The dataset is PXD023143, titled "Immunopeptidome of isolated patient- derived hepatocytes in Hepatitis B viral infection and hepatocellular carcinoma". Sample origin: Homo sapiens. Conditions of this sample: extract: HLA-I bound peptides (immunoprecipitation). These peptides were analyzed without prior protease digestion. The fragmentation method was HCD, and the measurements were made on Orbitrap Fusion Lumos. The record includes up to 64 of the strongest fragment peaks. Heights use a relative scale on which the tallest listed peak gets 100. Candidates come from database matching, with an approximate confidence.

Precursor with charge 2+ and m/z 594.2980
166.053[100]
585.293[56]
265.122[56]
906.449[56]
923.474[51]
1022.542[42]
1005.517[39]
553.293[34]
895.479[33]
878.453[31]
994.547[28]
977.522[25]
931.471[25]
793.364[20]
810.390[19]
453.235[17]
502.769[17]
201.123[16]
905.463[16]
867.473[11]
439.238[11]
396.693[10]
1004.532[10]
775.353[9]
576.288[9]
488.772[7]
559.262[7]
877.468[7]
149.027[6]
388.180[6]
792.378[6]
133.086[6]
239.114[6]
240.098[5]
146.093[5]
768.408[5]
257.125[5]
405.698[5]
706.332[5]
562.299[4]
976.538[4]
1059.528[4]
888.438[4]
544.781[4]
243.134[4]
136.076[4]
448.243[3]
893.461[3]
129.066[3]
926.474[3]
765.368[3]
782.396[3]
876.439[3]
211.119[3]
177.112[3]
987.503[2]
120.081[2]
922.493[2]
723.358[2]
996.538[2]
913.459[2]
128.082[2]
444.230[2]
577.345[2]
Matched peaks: y1 at 166.053, y2 at 265.122, y6 at 768.408, y7 at 931.471, y8 at 1059.528, b2 at 257.125, b4 at 576.288, b5 at 723.358, b6 at 810.390, b6^2+ at 405.698, b7 at 923.474, b8 at 1022.542, y2-CH4SO at 201.123, y7-CH4SO at 867.473, y7-H2O at 913.459, b2-H2O at 239.114, b2-NH3 at 240.098, b4-NH3 at 559.262, b5-NH3 at 706.332, b6-H2O at 792.378, b6-NH3 at 793.364, b6-H2O^2+ at 396.693, b7-H2O at 905.463, b7-NH3 at 906.449, b7-H2O^2+ at 453.235, b8-H2O at 1004.532, b8-NH3 at 1005.517, b8-H2O^2+ at 502.769, a6 at 782.396, a7 at 895.479, a8 at 994.547, parent-CH4SO^2+ at 562.299, parent-H2O^2+ at 585.293, imm(F) at 120.081, imm(Y) at 136.076
Assignment: QQYRFSIVM(+15.99) [almost certain]
Modifications: oxidation on M9; Chemical formula: C53H82N14O15S; Monoisotopic mass: 1186.5805 Da; Error: +0.8 ppm; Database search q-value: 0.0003; Source protein: Inverted formin-2 (INF2, Q27J81); Location: 174-182; Species: Homo sapiens